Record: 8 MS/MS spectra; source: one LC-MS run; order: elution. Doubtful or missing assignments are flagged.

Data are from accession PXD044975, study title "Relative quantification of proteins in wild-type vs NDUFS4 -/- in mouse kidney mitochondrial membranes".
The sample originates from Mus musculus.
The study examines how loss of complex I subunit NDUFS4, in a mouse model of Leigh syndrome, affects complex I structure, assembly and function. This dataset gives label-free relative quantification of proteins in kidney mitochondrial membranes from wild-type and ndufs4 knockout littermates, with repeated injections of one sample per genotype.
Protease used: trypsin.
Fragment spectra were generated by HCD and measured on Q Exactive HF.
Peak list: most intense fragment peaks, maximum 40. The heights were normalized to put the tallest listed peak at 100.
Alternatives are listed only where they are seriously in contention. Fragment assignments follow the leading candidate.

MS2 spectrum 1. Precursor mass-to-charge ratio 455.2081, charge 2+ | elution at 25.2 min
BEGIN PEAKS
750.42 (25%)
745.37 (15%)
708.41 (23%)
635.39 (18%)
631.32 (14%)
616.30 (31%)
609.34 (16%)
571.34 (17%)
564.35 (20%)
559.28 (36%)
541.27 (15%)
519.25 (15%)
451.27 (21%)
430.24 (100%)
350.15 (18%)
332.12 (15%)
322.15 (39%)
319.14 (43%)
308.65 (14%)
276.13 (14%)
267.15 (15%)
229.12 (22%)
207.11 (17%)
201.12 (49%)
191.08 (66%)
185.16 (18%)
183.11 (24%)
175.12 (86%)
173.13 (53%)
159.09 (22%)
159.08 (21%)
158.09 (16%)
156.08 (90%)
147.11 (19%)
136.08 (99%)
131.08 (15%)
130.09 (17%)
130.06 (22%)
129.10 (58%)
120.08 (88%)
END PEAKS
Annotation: no assignments
Match: unassigned

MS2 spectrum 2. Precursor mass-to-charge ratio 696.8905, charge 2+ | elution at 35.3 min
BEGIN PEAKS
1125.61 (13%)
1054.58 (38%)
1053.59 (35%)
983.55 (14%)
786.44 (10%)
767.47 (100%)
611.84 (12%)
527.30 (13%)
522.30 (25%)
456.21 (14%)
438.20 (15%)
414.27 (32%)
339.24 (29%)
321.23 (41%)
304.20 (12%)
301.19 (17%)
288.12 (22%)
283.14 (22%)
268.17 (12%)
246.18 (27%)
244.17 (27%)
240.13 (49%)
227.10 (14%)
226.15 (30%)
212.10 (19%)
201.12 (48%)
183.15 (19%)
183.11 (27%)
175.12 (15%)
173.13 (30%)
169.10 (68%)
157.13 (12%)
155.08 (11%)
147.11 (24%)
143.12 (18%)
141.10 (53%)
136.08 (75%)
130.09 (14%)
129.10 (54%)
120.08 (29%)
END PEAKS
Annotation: 147.11 = y1 | 246.18 = y2 | 767.47 = y7 | 983.55 = y9 | 1054.58 = y10 | 1125.61 = y11 | 611.84 = y12++ | 268.17 = b3 | 129.10 = y1-H2O | 130.09 = y1-NH3 | 143.12 = a2 | 240.13 = int(PAA) | 288.12 = int(ASE) | 456.21 = int(PAASE) | 522.30 = int(PPVLD)
Match: AVPAASEPPVLDVK (prob. 0.99)
Mods: none; Formula: C63H105N15O20; Precursor error: +0.3 ppm; Termini: one end was not made by the enzyme

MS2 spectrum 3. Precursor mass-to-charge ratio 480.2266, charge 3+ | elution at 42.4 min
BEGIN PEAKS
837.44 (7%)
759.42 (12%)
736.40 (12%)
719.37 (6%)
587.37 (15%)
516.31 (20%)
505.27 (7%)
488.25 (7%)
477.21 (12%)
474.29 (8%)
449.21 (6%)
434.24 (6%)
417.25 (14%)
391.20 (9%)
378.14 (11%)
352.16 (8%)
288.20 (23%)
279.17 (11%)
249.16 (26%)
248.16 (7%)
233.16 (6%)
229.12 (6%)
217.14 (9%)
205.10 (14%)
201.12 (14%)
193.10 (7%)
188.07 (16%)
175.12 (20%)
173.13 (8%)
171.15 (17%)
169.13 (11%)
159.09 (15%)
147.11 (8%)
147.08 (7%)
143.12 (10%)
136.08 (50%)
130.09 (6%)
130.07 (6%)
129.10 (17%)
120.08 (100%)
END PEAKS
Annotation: 147.11 = y1 | 248.16 = y2 | 434.24 = y3 | 129.10 = y1-H2O | 130.09 = y1-NH3 | 378.14 = b3-H2O | 477.21 = b4-H2O | 120.08 = Imm-F | 159.09 = Imm-W
Match: EEHVFFTDWTK (prob. 0.80) or anything else (prob. 0.20)

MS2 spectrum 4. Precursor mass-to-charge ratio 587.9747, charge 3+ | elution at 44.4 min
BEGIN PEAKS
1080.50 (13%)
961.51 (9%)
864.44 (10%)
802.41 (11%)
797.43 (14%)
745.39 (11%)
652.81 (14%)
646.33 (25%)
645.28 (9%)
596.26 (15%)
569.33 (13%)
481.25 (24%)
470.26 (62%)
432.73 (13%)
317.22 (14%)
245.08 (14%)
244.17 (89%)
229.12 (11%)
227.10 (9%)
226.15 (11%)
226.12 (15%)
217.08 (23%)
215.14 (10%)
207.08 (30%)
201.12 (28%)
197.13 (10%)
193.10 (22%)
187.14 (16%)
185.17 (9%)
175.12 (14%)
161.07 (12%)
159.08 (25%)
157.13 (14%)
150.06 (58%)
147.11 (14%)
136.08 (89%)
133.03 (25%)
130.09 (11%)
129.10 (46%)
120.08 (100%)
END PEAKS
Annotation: 147.11 = y1 | 244.17 = y2 | 470.26 = y4 | 569.33 = y5 | 797.43 = y7 | 745.39 = b7 | 802.41 = b8 | 1080.50 = b10 | 129.10 = y1-H2O | 130.09 = y1-NH3 | 226.15 = y2-H2O | 136.08 = Imm-Y
Match: KGMN[Deamidated]TLVGYDLVPEPK (prob. 0.90)
Mods: deamidation on N4; Formula: C79H128N18O25S; Precursor error: +0.2 ppm

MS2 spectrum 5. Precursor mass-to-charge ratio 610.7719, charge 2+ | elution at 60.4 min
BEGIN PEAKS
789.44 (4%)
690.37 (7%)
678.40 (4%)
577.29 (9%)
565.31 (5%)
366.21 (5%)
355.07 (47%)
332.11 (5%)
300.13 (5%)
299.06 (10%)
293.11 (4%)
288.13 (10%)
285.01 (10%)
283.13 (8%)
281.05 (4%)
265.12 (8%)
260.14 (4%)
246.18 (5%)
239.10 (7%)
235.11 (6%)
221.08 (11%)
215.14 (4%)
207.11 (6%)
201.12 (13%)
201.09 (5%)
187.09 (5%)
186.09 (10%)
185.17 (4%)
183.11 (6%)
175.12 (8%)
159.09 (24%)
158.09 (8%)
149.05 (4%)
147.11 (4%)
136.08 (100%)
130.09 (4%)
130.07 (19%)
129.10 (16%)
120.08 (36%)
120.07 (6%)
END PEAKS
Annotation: 120.07 = y1 | 283.13 = y2 | 186.09 = b2 | 300.13 = b3 | 265.12 = y2-H2O | 158.09 = a2 | 260.14 = int(TW-CO) | 288.13 = int(TW) | 120.08 = Imm-F | 136.08 = Imm-Y | 159.09 = Imm-W
Match: NANFGFTWYT (prob. 0.40) or anything else (prob. 0.60)

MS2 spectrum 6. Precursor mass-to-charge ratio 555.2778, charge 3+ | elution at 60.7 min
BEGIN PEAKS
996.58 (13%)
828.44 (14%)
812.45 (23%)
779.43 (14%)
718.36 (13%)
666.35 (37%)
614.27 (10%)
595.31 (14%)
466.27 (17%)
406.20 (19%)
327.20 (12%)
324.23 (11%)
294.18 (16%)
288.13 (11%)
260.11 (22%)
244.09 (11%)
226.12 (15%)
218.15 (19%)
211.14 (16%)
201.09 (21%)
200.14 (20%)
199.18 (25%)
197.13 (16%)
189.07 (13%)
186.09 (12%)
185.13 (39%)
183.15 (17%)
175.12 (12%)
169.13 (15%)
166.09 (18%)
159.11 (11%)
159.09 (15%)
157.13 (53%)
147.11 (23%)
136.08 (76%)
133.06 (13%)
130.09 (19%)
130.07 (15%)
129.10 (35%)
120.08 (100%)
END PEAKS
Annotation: 147.11 = y1 | 218.15 = y2 | 466.27 = y4 | 595.31 = y5 | 666.35 = y6 | 779.43 = y7 | 244.09 = b2 | 614.27 = b5 | 129.10 = y1-H2O | 130.09 = y1-NH3 | 200.14 = y2-H2O | 120.08 = Imm-F
Match: N[Deamidated]QEQLAAELAEFTAK (prob. 0.90) or NQ[Deamidated]EQLAAELAEFTAK (prob. 0.05)
Localization is not certain.
Mods: deamidation on N1; Formula: C72H114N18O27; Precursor error: +0.9 ppm

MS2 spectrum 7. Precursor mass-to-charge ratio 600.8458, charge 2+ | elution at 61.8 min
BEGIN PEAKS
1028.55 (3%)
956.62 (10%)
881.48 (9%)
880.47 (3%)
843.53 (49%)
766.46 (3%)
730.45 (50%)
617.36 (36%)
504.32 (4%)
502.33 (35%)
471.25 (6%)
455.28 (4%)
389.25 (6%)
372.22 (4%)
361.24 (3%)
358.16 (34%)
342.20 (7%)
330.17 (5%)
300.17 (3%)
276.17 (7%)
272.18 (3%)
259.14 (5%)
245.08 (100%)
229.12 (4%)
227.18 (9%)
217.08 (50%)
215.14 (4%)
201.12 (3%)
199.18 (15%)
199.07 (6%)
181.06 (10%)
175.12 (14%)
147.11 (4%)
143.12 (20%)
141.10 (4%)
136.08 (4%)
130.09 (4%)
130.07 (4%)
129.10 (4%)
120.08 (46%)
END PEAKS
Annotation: 175.12 = y1 | 276.17 = y2 | 389.25 = y3 | 502.33 = y4 | 617.36 = y5 | 730.45 = y6 | 843.53 = y7 | 956.62 = y8 | 245.08 = b2 | 358.16 = b3 | 471.25 = b4 | 259.14 = y2-NH3 | 372.22 = y3-NH3 | 217.08 = a2 | 330.17 = a3 | 199.18 = int(IL-CO) | 201.12 = int(ID-CO) | 215.14 = int(LT) | 227.18 = int(IL) | 229.12 = int(ID) | 342.20 = int(LID) | 455.28 = int(ILID)
Match: DEILIDILTR (prob. 0.99)
Mods: none; Formula: C53H93N13O18; Precursor error: +0.7 ppm; Termini: one end was not made by the enzyme

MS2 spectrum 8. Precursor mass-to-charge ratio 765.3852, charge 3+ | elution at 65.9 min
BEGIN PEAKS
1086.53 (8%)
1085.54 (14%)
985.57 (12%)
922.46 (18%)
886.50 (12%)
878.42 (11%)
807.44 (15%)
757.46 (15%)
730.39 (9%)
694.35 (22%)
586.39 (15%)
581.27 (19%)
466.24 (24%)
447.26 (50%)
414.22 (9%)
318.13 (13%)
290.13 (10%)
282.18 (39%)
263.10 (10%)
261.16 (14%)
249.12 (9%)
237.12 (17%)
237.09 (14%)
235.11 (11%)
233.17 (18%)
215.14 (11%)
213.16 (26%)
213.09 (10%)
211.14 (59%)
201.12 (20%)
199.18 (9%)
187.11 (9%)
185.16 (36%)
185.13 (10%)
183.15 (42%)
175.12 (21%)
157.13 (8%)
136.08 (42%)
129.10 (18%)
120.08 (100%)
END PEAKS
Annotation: 175.12 = y1 | 466.24 = y3 | 581.27 = y4 | 694.35 = y5 | 807.44 = y6 | 922.46 = y7 | 878.42 = b8 | 120.08 = Imm-F | 136.08 = Imm-Y
Match: GDKVTYVDFLAYDILDQYR (prob. 0.90)
Mods: none; Formula: C106H156N24O33; Precursor error: +3.1 ppm; Termini: one end was not made by the enzyme